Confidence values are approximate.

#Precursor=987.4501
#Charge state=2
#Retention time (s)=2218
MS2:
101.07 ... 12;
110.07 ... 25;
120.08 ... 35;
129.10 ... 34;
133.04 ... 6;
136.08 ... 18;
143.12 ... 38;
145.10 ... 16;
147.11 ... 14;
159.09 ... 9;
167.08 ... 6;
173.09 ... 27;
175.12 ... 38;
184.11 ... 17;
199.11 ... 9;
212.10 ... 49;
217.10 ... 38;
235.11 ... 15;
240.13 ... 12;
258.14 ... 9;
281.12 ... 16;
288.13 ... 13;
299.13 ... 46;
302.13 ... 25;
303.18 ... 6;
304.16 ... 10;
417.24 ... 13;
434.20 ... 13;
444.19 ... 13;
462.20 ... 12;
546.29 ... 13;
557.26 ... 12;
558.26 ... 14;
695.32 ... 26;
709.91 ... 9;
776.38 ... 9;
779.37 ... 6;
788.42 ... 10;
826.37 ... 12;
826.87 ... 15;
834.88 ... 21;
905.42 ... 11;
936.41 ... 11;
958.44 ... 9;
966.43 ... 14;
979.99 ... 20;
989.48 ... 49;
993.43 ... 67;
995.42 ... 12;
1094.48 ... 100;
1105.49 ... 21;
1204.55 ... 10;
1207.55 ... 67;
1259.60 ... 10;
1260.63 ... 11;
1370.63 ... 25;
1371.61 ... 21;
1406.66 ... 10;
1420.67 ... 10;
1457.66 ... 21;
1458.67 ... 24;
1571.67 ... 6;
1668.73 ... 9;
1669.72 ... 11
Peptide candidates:
#1 FSAPNSYLTGC[Carbamidomethyl]TEEIER [0.99]
Monoisotopic mass: 1972.8837 Da | Precursor error: +1.0 ppm | Matched intensity: 57% | Bond coverage: 14 of 16 | Protein: N(6)-adenosine-methyltransferase non-catalytic subunit METTL14 (METTL14, Q9HCE5) | Position in protein: 378-394 | Precursor neutral mass: 1972.886 Da | Order not fixed by the main ion series: F1-S2, T12-E13
Fragment assignments: 1094.48 y9, 1207.55 y10, 993.43 y8, 212.10 int(PN), 299.13 int(PNS), 217.10 b2-H2O, 175.12 y1, 120.08 F immonium, 1370.63 y11, 1458.67 y12 iso1, 1457.66 y12, 834.88 y14++, 136.08 Y immonium, 184.11 int(PN-CO), 281.12 int(PNS-H2O), 826.87 y14-NH3++ iso1, 235.11 b2, 546.29 y4, 417.24 y3, 288.13 b3-H2O, 462.20 int(PNSY), 826.37 y14-NH3++, 936.41 y7, 1669.72 y14 iso1, 304.16 y2, 776.38 y6, 1668.73 y14, 133.04 C(cam) immonium, 1571.67 y13

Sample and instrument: This one is from Homo sapiens. Fragment ions were generated by HCD.